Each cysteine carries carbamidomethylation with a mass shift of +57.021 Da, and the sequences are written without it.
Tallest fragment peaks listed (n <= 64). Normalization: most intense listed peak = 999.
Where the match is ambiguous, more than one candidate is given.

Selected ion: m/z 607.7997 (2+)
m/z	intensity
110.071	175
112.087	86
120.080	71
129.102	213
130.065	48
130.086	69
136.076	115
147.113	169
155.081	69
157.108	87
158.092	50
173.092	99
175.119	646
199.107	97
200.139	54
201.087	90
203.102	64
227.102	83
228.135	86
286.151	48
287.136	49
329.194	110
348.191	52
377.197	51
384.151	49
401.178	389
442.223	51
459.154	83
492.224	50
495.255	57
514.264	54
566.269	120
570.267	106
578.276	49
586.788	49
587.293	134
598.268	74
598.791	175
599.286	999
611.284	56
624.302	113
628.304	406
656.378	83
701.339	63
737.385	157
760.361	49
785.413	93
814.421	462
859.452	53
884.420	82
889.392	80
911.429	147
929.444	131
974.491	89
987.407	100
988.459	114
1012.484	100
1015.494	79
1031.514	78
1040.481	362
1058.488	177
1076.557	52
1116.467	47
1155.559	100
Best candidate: REDINPWER
P(correct): 99%
Modifications: none; Theoretical neutral mass: 1213.5840 Da; Explained intensity: 59%; Bond coverage: 7 of 8; Order not shown by the fragments: P6-W7
Peak assignments:
110.071	175	n/a
112.087	86	immonium R-NH3
120.080	71	n/a
129.102	213	n/a
130.065	48	n/a
130.086	69	n/a
136.076	115	n/a
147.113	169	n/a
155.081	69	n/a
157.108	87	y1-H2O
158.092	50	y1-NH3
173.092	99	n/a
175.119	646	y1
199.107	97	n/a
200.139	54	int(IN-CO)
201.087	90	n/a
203.102	64	n/a
227.102	83	n/a
228.135	86	int(IN)
286.151	48	b2
287.136	49	y2-NH3
329.194	110	n/a
348.191	52	n/a
377.197	51	n/a
384.151	49	b3-NH3
401.178	389	b3
442.223	51	n/a
459.154	83	n/a
492.224	50	n/a
495.255	57	n/a
514.264	54	b4
566.269	120	n/a
570.267	106	y4-NH3
578.276	49	n/a
586.788	49	n/a
587.293	134	y4
598.268	74	n/a
598.791	175	precursor-H2O 2+
599.286	999	precursor-NH3 2+
611.284	56	b5-NH3
624.302	113	n/a
628.304	406	b5
656.378	83	n/a
701.339	63	y5
737.385	157	n/a
760.361	49	n/a
785.413	93	n/a
814.421	462	y6
859.452	53	n/a
884.420	82	n/a
889.392	80	n/a
911.429	147	b7
929.444	131	y7
974.491	89	n/a
987.407	100	n/a
988.459	114	n/a
1012.484	100	a8
1015.494	79	n/a
1031.514	78	n/a
1040.481	362	b8
1058.488	177	y8
1076.557	52	n/a
1116.467	47	n/a
1155.559	100	n/a

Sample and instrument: Species of origin: Scophthalmus maximus. Proteolytic enzyme: trypsin. Instrument: Q Exactive HF (fragmentation by HCD).